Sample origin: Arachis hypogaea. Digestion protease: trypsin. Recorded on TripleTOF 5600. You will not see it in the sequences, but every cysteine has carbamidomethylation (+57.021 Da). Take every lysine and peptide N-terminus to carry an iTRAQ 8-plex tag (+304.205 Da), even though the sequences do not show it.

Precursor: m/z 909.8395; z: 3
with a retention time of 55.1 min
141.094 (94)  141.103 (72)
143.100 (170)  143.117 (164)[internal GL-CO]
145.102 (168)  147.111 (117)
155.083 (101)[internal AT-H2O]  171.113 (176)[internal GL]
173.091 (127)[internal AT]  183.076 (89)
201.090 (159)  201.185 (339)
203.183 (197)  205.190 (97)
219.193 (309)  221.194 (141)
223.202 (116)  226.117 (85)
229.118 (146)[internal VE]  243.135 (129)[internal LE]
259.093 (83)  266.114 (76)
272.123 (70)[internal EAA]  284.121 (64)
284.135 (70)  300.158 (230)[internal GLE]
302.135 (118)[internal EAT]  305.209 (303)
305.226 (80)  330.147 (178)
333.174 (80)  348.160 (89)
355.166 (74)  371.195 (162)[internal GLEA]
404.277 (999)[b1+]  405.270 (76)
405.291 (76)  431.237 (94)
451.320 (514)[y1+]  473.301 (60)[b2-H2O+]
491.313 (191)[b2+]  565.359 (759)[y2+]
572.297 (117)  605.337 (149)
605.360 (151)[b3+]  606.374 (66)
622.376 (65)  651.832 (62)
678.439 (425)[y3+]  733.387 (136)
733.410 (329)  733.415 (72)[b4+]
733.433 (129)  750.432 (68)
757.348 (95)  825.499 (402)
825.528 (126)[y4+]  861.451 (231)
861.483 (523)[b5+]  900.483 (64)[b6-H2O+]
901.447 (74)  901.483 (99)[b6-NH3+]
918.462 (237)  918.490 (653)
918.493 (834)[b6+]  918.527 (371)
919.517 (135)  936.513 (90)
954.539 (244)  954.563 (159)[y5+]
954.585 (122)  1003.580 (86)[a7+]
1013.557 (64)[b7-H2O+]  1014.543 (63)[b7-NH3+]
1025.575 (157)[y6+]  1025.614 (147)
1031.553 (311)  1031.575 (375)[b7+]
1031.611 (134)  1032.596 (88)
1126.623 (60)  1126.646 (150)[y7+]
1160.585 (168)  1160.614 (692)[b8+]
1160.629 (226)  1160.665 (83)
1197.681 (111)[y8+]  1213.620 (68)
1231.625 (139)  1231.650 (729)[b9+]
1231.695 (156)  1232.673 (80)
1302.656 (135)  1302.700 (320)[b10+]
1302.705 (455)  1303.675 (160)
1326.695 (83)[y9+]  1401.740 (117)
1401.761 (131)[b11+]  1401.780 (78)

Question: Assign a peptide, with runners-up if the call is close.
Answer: VSNQQGLEAAVEATAEFLNK
Confidence: 99%